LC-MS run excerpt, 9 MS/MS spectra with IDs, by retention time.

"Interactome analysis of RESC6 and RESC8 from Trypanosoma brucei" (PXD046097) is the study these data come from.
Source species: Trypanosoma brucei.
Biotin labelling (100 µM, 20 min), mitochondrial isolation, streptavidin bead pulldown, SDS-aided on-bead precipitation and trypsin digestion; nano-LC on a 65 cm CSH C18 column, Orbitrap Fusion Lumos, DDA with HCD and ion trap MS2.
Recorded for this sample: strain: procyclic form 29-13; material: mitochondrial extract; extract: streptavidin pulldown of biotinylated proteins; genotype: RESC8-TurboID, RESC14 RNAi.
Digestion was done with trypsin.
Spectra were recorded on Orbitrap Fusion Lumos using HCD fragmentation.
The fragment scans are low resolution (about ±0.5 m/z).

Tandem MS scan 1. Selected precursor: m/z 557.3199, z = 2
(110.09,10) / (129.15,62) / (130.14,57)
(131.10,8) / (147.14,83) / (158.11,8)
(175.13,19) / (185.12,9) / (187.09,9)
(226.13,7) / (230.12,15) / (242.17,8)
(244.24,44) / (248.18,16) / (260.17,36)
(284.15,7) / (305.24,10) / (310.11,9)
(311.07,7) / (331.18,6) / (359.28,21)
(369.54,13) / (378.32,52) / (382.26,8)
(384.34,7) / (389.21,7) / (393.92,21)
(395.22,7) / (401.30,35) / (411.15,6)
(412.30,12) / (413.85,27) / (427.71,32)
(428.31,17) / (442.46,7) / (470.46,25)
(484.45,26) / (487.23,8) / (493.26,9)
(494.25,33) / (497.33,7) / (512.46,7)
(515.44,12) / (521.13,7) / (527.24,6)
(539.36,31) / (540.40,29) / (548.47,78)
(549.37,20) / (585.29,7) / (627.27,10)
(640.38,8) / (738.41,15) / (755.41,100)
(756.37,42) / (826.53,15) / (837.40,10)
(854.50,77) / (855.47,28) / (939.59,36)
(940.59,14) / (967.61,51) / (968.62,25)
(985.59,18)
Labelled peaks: 147.14 = y1+ | 260.17 = y2+ | 359.28 = y3+ | 985.59 = y8+ | 226.13 = b2+ | 382.26 = b3+ | 640.38 = b5+ | 755.41 = b6+ | 378.32 = b6++ | 854.50 = b7+ | 427.71 = b7++ | 967.61 = b8+ | 129.15 = y1-H2O+ | 242.17 = y2-H2O+ | 585.29 = y5-H2O+ | 738.41 = b6-NH3+ | 837.40 = b7-NH3+ | 484.45 = b8++ or y8-H2O++ | 493.26 = y8++ or b4-H2O+ | 548.47 = prec-H2O++ | 756.37 = b6+ isotope | 855.47 = b7+ isotope | 968.62 = b8+ isotope
Match: KPREEDVLK (confidence 99%)
Theoretical neutral mass: 1112.6190 Da
Matched intensity: 55%
Cleavages seen: 7 of 8

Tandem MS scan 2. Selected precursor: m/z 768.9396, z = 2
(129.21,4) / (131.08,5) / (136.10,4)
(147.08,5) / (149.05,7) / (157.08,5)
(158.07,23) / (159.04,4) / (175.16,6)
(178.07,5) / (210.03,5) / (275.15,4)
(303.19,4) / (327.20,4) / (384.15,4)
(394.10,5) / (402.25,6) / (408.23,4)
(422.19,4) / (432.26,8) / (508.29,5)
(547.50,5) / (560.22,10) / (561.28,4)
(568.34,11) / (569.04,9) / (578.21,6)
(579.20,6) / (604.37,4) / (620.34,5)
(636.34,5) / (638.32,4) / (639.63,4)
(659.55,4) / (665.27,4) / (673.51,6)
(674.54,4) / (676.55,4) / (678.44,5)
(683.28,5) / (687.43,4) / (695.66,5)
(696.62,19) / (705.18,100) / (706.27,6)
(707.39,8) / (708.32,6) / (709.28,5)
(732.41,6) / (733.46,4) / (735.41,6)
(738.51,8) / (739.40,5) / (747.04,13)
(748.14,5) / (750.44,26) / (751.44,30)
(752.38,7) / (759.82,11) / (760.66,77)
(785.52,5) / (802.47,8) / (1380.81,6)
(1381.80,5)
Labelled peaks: 147.08 = y1+ | 402.25 = y4+ | 705.18 = y6+ | 802.47 = y7+ | 1380.81 = y12+ | 508.29 = b4+ | 636.34 = b5+ | 735.41 = b6+ | 568.34 = b9++ | 384.15 = y4-H2O+ | 687.43 = y6-H2O+ | 785.52 = y7-NH3+ | 303.19 = b2-NH3+ | 707.39 = a6+ | 759.82 = prec-H2O++ | 136.10 = imm. Y | 706.27 = y6+ isotope | 1381.80 = y12+ isotope
Match: RYTSKVPFRPTGK (confidence 99%)
Theoretical neutral mass: 1535.8572 Da
Matched intensity: 34%
Cleavages seen: 7 of 12

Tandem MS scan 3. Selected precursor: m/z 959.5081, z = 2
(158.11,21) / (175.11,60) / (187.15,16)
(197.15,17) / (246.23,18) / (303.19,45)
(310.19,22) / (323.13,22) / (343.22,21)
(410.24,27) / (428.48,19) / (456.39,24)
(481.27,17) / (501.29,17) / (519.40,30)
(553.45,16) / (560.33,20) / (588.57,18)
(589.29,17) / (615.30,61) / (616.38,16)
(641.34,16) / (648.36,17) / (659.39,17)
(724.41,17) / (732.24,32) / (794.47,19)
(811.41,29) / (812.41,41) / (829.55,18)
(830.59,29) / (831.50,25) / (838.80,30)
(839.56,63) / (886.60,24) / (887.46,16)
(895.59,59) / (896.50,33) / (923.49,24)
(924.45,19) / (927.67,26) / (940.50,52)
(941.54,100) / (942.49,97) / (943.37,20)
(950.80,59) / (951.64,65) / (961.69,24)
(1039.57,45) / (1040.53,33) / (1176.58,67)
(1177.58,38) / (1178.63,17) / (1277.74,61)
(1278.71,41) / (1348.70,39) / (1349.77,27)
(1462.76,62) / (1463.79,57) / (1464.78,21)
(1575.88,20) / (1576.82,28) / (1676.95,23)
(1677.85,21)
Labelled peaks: 175.11 = y1+ | 303.19 = y2+ | 519.40 = y4+ | 648.36 = y5+ | 811.41 = y6+ | 940.50 = y7+ | 1039.57 = y8+ | 1176.58 = y9+ | 1277.74 = y10+ | 1348.70 = y11+ | 1462.76 = y12+ | 732.24 = y12++ | 1575.88 = y13+ | 1676.95 = y14+ | 838.80 = y14++ | 895.59 = y15++ | 343.22 = b3+ | 456.39 = b4+ | 641.34 = b6+ | 158.11 = y1-NH3+ | 501.29 = y4-H2O+ | 794.47 = y6-NH3+ | 923.49 = y7-NH3+ | 886.60 = y15-H2O++ | 553.45 = b5-NH3+ | 724.41 = b7-H2O+ | 961.69 = b9-NH3+ | 950.80 = prec-H2O++ | 1040.53 = y8+ isotope | 1177.58 = y9+ isotope | 1278.71 = y10+ isotope | 1349.77 = y11+ isotope | 1463.79 = y12+ isotope | 1677.85 = y14+ isotope
Match: KITINATHVEYESEKR (confidence 99%)
Theoretical neutral mass: 1916.9956 Da
Matched intensity: 56%
Cleavages seen: 14 of 15

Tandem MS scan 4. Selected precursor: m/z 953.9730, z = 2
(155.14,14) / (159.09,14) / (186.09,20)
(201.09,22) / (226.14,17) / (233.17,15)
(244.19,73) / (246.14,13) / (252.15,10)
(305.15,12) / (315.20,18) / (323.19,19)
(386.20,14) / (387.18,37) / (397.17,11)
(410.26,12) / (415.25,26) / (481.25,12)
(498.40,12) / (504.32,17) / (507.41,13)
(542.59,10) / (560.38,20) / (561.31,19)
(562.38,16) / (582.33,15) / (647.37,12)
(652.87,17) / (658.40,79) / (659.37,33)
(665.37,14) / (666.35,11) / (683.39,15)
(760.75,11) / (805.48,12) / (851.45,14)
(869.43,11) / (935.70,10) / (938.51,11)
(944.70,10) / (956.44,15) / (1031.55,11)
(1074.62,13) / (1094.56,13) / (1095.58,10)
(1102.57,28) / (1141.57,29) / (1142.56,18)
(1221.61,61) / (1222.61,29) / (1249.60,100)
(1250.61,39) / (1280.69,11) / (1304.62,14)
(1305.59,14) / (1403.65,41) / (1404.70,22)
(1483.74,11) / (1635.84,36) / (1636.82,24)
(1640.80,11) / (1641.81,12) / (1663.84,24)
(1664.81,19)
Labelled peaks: 244.19 = y2+ | 504.32 = y4+ | 561.31 = y5+ | 658.40 = y6+ | 805.48 = y7+ | 1031.55 = b10+ | 1102.57 = b11+ | 1249.60 = b12+ | 1403.65 = b14+ | 1663.84 = b16+ | 226.14 = y2-H2O+ | 1483.74 = b15-NH3+ | 1221.61 = a12+ | 1635.84 = a16+ | 1250.61 = b12+ isotope | 1404.70 = b14+ isotope | 1664.81 = b16+ isotope
Match: SQGDRDVATTAFPGPYPK (confidence 90%)
Theoretical neutral mass: 1905.9221 Da
Matched intensity: 45%
Cleavages seen: 6 of 17

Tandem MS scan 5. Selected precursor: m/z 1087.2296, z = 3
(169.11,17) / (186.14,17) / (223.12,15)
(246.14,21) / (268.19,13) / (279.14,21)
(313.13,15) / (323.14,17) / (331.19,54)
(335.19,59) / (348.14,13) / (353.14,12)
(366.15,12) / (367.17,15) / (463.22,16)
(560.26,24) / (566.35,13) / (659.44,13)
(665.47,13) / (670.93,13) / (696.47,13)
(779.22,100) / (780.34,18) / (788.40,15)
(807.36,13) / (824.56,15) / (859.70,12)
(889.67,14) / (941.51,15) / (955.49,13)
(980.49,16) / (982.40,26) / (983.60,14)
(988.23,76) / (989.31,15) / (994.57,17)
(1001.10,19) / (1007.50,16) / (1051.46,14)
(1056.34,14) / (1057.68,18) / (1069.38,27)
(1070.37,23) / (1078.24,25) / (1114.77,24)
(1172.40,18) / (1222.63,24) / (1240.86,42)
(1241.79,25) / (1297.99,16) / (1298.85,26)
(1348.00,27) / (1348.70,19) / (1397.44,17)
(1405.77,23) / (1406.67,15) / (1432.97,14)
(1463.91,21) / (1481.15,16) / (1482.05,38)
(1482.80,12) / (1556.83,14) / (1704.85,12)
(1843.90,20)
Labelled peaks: 335.19 = y2+ | 1556.83 = y14+ | 779.22 = y14++ | 1001.10 = y18++ | 1057.68 = y19++ | 1114.77 = y20++ | 1172.40 = y21++ | 1240.86 = y22++ | 1297.99 = y23++ | 1348.00 = y24++ | 1432.97 = y26++ | 955.49 = y26+++ | 1481.15 = y27++ | 988.23 = y27+++ | 566.35 = b6+ | 665.47 = b7+ | 1298.85 = b25++ | 1405.77 = b27++ | 788.40 = y7-H2O+ | 941.51 = y17-H2O++ | 1397.44 = y25++ or b27-NH3++
Match: LGKPAVVDHDNITVEDPNRVGLNAATLDC[Carbamidomethyl]R (confidence 90%)
Theoretical neutral mass: 3258.6415 Da
Matched intensity: 42%
Cleavages seen: 13 of 29

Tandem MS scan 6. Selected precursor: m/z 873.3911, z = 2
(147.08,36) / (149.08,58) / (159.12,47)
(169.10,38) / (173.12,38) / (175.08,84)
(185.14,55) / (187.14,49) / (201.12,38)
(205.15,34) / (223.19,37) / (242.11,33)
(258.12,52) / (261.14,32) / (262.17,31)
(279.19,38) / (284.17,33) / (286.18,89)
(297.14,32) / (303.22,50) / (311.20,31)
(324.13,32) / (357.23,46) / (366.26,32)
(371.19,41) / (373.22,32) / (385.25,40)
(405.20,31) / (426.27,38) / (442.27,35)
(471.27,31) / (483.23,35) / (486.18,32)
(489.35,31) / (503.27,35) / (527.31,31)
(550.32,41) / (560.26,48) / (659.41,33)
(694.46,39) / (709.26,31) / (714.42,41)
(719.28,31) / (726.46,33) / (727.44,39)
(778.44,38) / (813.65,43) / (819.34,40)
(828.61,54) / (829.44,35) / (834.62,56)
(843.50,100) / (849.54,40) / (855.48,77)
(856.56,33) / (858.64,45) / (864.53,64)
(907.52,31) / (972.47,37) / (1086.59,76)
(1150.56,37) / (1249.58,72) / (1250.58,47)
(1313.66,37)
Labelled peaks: 175.08 = y1+ | 550.32 = y4+ | 778.44 = y6+ | 907.52 = y7+ | 1150.56 = y9+ | 1313.66 = y10+ | 173.12 = b2+ | 286.18 = b3+ | 258.12 = a3+ | 864.53 = prec-H2O++
Match: GDLFYNEEEVEVM[Oxidation]R (confidence 90%)
Theoretical neutral mass: 1744.7614 Da
Matched intensity: 19%
Cleavages seen: 8 of 13

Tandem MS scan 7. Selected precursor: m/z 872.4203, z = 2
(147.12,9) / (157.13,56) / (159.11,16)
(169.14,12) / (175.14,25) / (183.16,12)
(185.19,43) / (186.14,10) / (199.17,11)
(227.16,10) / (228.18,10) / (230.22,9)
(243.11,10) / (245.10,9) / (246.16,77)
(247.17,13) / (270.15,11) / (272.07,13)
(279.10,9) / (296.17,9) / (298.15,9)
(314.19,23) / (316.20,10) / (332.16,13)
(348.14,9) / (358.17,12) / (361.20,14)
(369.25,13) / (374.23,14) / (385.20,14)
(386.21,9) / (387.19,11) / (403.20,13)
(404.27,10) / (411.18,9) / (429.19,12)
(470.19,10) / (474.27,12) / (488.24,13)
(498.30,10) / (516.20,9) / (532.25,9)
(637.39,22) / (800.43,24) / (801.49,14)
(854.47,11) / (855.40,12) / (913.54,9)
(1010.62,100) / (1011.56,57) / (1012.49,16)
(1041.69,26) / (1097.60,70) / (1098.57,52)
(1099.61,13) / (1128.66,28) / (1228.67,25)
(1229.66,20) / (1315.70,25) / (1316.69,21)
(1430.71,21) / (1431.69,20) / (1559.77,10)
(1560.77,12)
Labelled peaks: 175.14 = y1+ | 246.16 = y2+ | 361.20 = y3+ | 474.27 = y4+ | 637.39 = y5+ | 800.43 = y6+ | 913.54 = y7+ | 1010.62 = y8+ | 1097.60 = y9+ | 1228.67 = y10+ | 1315.70 = y11+ | 1430.71 = y12+ | 1559.77 = y13+ | 185.19 = b2+ | 314.19 = b3+ | 429.19 = b4+ | 516.20 = b5+ | 296.17 = b3-H2O+ | 411.18 = b4-H2O+ | 498.30 = b5-H2O+ | 157.13 = a2+ | 488.24 = a5+ | 801.49 = y6+ isotope | 1011.56 = y8+ isotope | 1098.57 = y9+ isotope | 1229.66 = y10+ isotope | 1316.69 = y11+ isotope | 1431.69 = y12+ isotope
Match: ALEDSMSPIYYLDAR (confidence 99%)
Theoretical neutral mass: 1742.8185 Da
Matched intensity: 65%
Cleavages seen: 13 of 14

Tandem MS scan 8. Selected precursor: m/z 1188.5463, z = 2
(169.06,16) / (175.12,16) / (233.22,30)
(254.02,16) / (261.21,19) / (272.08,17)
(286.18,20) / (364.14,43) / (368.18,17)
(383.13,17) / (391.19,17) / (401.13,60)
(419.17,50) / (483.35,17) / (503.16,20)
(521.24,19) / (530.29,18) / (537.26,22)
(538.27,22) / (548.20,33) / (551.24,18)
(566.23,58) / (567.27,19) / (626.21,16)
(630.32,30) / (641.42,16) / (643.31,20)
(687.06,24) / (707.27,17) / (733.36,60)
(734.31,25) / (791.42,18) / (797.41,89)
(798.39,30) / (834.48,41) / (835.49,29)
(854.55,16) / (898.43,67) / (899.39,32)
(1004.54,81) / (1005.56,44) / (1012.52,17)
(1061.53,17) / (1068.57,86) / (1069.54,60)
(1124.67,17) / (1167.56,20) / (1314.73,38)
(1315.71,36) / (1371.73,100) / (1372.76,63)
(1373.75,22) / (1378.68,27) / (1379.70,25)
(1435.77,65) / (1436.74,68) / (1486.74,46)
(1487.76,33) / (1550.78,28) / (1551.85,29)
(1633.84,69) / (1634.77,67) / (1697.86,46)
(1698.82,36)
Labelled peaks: 537.26 = y5+ | 797.41 = y7+ | 898.43 = y8+ | 1068.57 = y10+ | 1167.56 = y11+ | 641.42 = y12++ | 1378.68 = y13+ | 1435.77 = y14+ | 1550.78 = y15+ | 1697.86 = y16+ | 419.17 = b4+ | 566.23 = b5+ | 272.08 = b3-H2O+ | 401.13 = b4-H2O+ | 548.20 = b5-H2O+ | 391.19 = a4+ | 538.27 = a5+ | 175.12 = y1+ or a2+ | 567.27 = b5+ isotope | 798.39 = y7+ isotope | 899.39 = y8+ isotope | 1069.54 = y10+ isotope | 1379.70 = y13+ isotope | 1436.74 = y14+ isotope | 1551.85 = y15+ isotope | 1698.82 = y16+ isotope
Match: DSSEFIFDGPNVGITPYGGM[Oxidation]TR (confidence 99%)
Theoretical neutral mass: 2375.0740 Da
Matched intensity: 46%
Cleavages seen: 12 of 21

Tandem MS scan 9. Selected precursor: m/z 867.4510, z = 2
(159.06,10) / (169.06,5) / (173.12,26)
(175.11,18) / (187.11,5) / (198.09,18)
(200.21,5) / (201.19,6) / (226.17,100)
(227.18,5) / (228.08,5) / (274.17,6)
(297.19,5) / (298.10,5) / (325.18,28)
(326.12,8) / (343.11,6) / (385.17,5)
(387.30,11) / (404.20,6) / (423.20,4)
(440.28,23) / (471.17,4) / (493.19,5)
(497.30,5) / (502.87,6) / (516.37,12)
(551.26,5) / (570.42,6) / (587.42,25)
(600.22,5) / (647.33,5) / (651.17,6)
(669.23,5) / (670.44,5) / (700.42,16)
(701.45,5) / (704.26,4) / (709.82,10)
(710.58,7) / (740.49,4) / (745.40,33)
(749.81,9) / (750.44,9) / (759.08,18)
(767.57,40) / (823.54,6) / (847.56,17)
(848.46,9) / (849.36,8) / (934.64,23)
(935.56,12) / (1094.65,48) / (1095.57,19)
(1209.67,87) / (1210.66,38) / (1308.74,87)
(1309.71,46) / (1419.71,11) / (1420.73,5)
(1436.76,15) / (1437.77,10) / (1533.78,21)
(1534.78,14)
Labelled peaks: 175.11 = y1+ | 274.17 = y2+ | 387.30 = y3+ | 516.37 = y4+ | 587.42 = y5+ | 700.42 = y6+ | 847.56 = y7+ | 934.64 = y8+ | 1094.65 = y9+ | 1209.67 = y10+ | 1308.74 = y11+ | 1436.76 = y12+ | 1533.78 = y13+ | 767.57 = y13++ | 201.19 = b2+ | 570.42 = y5-NH3+ | 1419.71 = y12-NH3+ | 173.12 = a2+ | 497.30 = a5+ | 701.45 = y6+ isotope | 848.46 = y7+ isotope | 935.56 = y8+ isotope | 1095.57 = y9+ isotope | 1210.66 = y10+ isotope | 1309.71 = y11+ isotope | 1420.73 = y12-NH3+ isotope | 1437.77 = y12+ isotope | 1534.78 = y13+ isotope
Match: SIPQVDC[Carbamidomethyl]SFIAELVR (confidence 99%)
Theoretical neutral mass: 1732.8818 Da
Matched intensity: 62%
Cleavages seen: 13 of 14